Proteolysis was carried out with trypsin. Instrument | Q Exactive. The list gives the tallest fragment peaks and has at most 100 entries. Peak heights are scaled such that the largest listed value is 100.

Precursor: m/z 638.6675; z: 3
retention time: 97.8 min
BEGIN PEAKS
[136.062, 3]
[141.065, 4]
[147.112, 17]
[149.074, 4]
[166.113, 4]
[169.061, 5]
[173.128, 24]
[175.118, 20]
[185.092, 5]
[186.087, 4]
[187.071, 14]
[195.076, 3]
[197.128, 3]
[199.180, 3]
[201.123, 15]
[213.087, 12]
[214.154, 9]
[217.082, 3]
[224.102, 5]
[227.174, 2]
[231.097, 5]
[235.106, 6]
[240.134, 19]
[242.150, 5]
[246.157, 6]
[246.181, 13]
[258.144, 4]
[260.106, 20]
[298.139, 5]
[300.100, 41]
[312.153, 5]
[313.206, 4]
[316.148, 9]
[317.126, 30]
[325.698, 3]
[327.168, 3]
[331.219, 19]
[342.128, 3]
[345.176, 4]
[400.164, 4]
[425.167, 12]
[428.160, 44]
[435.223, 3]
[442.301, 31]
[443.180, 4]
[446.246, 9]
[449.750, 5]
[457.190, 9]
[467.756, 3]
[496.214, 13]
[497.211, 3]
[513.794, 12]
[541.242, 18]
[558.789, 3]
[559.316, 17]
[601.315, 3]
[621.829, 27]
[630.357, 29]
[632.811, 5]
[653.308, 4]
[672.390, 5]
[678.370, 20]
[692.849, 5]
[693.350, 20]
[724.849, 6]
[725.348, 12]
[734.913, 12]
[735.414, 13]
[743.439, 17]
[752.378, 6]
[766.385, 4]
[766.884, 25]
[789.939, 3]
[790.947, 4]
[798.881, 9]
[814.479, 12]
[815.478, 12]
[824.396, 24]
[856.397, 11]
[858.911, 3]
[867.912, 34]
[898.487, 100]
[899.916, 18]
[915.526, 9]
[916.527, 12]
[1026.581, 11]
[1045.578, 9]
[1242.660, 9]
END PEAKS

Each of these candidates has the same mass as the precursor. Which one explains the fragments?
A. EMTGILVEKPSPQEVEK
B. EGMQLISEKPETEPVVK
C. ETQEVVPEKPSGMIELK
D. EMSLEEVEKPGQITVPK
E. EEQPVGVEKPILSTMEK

B: EGMQLISEKPETEPVVK.

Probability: 99%
What each peak is:
| m/z | ion |
|---|---|
| 147.112 | y1 |
| 169.061 | b2-H2O |
| 173.128 | y3 2+ |
| 187.071 | b2 |
| 246.181 | y2 |
| 300.100 | b3-H2O |
| 317.126 | internal GMQ |
| 327.168 | internal SEK-H2O |
| 345.176 | internal SEK |
| 428.160 | b4-H2O |
| 442.301 | y4 |
| 449.750 | y8 2+ |
| 457.190 | internal PETE |
| 513.794 | y9 2+ |
| 541.242 | b5-H2O |
| 621.829 | y11 2+ |
| 653.308 | internal PETEPV |
| 672.390 | y6 |
| 678.370 | y12 2+ |
| 734.913 | y13 2+ |
| 735.414 | y13 2+ iso1 |
| 789.939 | y14-H2O 2+ |
| 898.487 | y8 |
| 1026.581 | y9 |
| 1242.660 | y11 |